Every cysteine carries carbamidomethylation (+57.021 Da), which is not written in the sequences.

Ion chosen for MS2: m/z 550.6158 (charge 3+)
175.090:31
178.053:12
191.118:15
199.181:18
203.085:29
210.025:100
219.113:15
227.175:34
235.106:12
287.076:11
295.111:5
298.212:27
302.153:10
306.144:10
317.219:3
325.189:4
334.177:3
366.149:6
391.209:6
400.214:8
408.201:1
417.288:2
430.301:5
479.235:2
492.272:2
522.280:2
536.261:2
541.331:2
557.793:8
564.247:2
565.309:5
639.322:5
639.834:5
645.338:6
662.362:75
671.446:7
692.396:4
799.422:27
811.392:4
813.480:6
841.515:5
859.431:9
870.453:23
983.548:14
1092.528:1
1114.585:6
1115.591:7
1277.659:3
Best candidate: MAVAYMLAHPYGVAR, 0.99
Modifications: none
Molecular formula: C75H116N20O18S2
Calculated mass: 1648.8218 Da
Precursor error: +2.3 ppm
Intensity explained: 48%
Bonds covered: 9 of 14
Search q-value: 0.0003
From protein: Alpha-amylase (LOC100136478, A0ABM3EGJ1)
Observed mass: 1648.826 Da
Order not fixed by the main ion series: M1-A2, Y11-R15
Ions assigned:
175.09	a2+
203.09	b2+
235.11	AY internal
295.11	YM internal
302.15	b3+
334.18	VAY internal
366.15	AYM internal
400.21	y7++
479.24	AYML internal
492.27	y9++
536.26	b5+
557.79	y10++
565.31	y5+
639.32	y11++
645.34	y6-NH3+
662.36	y6+
799.42	y7+
870.45	y8+
983.55	y9+
1114.59	y10+
1115.59	y10+ isotope
1277.66	y11+

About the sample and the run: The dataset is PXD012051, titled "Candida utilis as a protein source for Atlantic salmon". Species: Salmo salar. Sample details: material: blood plasma. Digestion of the proteins employed trypsin. MS instrument: Q Exactive.